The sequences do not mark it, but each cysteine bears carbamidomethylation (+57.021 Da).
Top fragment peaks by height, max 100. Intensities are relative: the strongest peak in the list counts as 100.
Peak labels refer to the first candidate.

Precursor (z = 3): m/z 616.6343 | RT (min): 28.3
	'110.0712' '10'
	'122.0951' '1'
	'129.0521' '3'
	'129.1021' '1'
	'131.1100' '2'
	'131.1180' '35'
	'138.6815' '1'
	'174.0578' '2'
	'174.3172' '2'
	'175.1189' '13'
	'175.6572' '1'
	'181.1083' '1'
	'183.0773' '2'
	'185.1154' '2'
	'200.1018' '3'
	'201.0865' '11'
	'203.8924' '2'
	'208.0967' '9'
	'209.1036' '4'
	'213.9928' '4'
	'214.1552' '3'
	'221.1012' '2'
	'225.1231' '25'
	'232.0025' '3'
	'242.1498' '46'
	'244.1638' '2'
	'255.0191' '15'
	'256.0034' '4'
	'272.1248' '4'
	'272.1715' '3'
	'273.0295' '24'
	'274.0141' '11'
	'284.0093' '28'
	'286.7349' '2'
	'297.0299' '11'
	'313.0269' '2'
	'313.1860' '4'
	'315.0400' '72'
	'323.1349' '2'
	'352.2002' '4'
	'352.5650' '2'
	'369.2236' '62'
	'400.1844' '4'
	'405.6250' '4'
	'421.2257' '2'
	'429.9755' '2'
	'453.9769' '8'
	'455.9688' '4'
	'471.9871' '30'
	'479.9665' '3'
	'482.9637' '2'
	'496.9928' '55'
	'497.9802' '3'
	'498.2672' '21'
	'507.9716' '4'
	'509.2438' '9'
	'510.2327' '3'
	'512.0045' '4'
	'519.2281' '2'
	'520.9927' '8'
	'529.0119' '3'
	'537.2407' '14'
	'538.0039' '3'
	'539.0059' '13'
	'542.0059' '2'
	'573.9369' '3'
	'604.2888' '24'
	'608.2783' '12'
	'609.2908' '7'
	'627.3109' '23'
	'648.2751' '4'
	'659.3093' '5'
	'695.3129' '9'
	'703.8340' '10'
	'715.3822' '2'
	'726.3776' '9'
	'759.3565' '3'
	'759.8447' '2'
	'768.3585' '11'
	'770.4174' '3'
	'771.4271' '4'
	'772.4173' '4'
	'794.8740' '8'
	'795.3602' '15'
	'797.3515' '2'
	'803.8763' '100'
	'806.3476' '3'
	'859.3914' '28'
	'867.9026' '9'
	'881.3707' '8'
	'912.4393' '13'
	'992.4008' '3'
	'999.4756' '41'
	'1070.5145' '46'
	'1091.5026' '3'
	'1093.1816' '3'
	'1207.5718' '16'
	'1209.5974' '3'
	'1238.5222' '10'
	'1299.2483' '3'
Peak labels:
y1+ +R: 175.12
y2+ +P: 272.17
y3+ +P: 369.22
y3++: 185.12
y4+ +E: 498.27
y5+ +E: 627.31
y6+ +V: 726.38
y8+ +GE: 912.44
y9+ +S: 999.48
y10+ +A: 1070.51
y11+ +H: 1207.57
y11++: 604.29
y13++ +AQ: 703.83
y14++ +E: 768.36
y15++ +A: 803.88
y16++ +Q: 867.90
b2+ +LQ: 242.15
b3+ +A: 313.19
y3-NH3+: 352.20
y5-H2O+: 609.29
y12-H2O++: 659.31
y14-H2O++: 759.36
y14-NH3++: 759.84
y15-H2O++: 794.87
y15-NH3++: 795.36
y16-NH3++: 859.39
b2-NH3+: 225.12
a2+: 214.16
HA-CO internal: 181.11
AE-H2O internal: 183.08
QA internal: 200.10
AE internal: 201.09
HA internal: 209.10
AEA internal: 272.12
QAEA internal: 400.18
imm. H: 110.07
Hits: {"LQAEAQHASGEVEEPPR": 0.99}
Modifications: none
Elemental formula: C77H122N24O29
Theoretical neutral mass: 1846.8810 Da
Bonds covered: 14 of 16
Protein: DNA-directed RNA polymerase II subunit RPB2 (POLR2B, P30876)
Protein positions: 67-83
Measured neutral mass: 1846.881 Da

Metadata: The sample material stems from Homo sapiens. Fragmentation mode: HCD.